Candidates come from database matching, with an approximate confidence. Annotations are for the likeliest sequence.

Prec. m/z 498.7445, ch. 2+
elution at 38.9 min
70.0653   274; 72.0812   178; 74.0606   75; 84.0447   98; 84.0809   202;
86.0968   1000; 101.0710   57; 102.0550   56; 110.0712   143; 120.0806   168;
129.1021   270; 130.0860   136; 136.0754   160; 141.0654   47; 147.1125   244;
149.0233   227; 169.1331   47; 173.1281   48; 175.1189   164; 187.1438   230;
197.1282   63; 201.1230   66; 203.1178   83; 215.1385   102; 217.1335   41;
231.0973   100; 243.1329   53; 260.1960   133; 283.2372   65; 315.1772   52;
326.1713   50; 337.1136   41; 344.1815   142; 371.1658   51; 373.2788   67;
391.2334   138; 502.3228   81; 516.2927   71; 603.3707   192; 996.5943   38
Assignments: 147.1125 is y1, 391.2334 is y3, 129.1021 is y1-H2O, 130.0860 is y1-NH3, 70.0653 is immonium P, 74.0606 is immonium T, 84.0809 is immonium K-NH3, 120.0806 is immonium F
Peptide candidates:
* ANTM[Oxidation]TAPFK: 0.90
Mods: oxidation on M4
Formula: C43H69N11O14S
Precursor error: -0.2 ppm
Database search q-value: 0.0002

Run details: Sample source (organism): Schistosoma mansoni. Experimental condition: material: male head; time: adult, 45 days after mouse infection; sex: male. Enzyme: trypsin.